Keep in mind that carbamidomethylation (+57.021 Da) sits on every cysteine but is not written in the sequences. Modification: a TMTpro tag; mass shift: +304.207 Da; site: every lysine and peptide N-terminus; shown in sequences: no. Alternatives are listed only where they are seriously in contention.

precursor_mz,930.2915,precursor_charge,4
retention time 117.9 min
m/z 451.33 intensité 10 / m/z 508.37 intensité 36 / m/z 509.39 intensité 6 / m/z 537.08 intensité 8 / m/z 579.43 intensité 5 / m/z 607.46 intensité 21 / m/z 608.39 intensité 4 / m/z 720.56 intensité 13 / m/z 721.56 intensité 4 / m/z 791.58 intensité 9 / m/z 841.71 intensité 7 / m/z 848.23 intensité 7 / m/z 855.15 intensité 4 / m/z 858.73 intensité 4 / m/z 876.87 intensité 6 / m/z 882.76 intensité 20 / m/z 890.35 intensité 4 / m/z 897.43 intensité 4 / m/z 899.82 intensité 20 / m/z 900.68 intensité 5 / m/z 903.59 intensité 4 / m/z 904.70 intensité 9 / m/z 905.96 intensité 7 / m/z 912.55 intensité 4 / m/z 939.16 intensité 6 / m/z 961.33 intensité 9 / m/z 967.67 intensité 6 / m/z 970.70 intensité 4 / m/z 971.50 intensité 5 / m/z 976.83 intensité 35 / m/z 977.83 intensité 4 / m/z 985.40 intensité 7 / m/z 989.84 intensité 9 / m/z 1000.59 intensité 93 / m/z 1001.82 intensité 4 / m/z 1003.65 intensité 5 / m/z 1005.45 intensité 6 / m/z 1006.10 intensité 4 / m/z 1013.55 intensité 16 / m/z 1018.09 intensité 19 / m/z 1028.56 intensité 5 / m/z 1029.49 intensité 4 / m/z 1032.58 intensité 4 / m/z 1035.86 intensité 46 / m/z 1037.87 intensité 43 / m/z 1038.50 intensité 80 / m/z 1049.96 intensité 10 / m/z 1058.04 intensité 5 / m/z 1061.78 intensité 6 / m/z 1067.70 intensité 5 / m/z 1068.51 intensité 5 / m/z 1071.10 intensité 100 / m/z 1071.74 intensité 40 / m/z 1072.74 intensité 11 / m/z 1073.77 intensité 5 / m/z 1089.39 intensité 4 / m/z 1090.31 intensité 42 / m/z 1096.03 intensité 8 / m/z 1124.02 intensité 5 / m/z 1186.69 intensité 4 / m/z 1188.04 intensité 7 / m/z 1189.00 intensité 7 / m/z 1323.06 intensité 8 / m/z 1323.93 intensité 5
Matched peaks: y_1 451.33; y_2 508.37; y_3 607.46; y_4 720.56; y_5 791.58; y_6 904.70; y_7 1003.65; y_11++ 855.15; y_13++ 961.33; b_14++ 899.82; b_22+++ 976.83; b_23+++ 1000.59; b_24+++ 1037.87; b_25+++ 1071.10; b_26+++ 1090.31; y_2 13C 509.39; y_3 13C 608.39; y_4 13C 721.56
Likeliest peptide: VMGALNTVVENLHDPDKVSSVLALVGK
Certainty: very high, 99%
Modifications: only the fixed ones; Theoretical neutral mass: 3717.1321 Da; Precursor mass error: +1.3 ppm; Backbone bonds with an ion: 9 of 26; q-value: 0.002; Protein match: Cytoglobin (CYGB, Q8WWM9); Organism: Homo sapiens; Order taken from the database: V1-D14, P15-D16, K17-S20

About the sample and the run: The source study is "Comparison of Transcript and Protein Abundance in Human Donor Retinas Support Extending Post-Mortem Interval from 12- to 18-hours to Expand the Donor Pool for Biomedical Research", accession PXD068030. The sample material stems from Homo sapiens. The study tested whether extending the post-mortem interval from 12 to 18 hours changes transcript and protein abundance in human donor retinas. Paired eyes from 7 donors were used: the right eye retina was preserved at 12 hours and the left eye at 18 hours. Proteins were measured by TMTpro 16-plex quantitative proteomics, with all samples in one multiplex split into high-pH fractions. Sample conditions: material: retina (macular punch inferior to fovea); mixed in multiplex: post-mortem interval 12 h and 18 h, 7 donors; fraction: high pH fraction 50% acetonitrile. Proteolytic enzyme: trypsin. MS instrument: Orbitrap Eclipse | fragmentation: CID. Fragment masses are of low resolution, good to about 0.5 m/z.